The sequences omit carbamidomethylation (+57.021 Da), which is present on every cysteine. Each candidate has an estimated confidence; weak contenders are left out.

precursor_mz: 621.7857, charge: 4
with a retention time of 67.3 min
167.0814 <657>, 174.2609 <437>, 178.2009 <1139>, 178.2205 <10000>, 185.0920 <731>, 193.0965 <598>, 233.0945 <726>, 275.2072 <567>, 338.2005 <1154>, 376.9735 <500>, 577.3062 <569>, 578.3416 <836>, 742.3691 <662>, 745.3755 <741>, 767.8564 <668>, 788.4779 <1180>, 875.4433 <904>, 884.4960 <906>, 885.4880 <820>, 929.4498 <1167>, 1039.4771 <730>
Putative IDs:
- EMFGYMK(+114.04)LHPEDFPEEDKK (55%)
What each peak is: 233.0945: a2, 275.2072: y2, 742.3691: y12(2+), 745.3755: y6

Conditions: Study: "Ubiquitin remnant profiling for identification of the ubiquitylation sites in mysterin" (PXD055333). Sample species: Homo sapiens. Sample conditions: strain: HEK293T; material: cells; genotype: mysterin RZ finger mutant (H4509A) overexpression; extract: K-ε-GG ubiquitin remnant peptide enrichment. enzyme=trypsin. Acquisition details: instrument Orbitrap Fusion Lumos, fragmentation HCD.